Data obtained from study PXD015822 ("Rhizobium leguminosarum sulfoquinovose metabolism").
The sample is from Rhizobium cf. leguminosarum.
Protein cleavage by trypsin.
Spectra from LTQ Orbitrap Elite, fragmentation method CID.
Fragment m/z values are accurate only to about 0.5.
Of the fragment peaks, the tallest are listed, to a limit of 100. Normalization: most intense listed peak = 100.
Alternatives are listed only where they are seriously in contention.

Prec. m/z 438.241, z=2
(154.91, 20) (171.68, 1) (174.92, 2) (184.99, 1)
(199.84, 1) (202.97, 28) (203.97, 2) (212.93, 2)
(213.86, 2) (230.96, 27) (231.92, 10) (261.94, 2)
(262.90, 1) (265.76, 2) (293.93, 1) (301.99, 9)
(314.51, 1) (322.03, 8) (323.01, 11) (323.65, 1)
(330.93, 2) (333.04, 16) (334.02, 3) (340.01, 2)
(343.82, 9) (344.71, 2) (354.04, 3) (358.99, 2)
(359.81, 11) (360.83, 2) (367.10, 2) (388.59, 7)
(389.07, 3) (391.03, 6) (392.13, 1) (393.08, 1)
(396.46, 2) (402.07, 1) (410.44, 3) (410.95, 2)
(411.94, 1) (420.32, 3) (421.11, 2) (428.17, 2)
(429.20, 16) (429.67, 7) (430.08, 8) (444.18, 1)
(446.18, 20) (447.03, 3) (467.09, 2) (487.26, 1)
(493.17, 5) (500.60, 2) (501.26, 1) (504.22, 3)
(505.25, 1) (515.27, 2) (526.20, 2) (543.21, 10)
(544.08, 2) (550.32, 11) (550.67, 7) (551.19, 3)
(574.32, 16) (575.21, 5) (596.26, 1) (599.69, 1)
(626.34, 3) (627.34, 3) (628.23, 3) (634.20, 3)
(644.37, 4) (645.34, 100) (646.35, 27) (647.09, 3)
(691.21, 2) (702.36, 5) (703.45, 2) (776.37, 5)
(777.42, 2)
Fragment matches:
* 333.04 = y3 +TGR
* 446.18 = y4 +L
* 574.32 = y5 +Q
* 645.34 = y6 +A
* 323.01 = y6 2+
* 776.37 = y7 +M
* 388.59 = y7 2+
* 230.96 = b2 +VM
* 301.99 = b3 +A
* 543.21 = b5 +QL
* 644.37 = b6 +T
* 212.93 = b2-H2O
* 626.34 = b6-H2O
* 202.97 = a2
* 429.20 = precursor-H2O 2+
* 447.03 = y4 isotope
* 544.08 = b5 isotope
* 575.21 = y5 isotope
* 646.35 = y6 isotope
* 777.42 = y7 isotope
Candidate sequences:
1. VMAQLTGR: very high
Chemical formula: C36H66N12O11S
Theoretical neutral mass: 874.4695 Da
Matched intensity: 61%
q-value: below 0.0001
Observed mass: 874.467 Da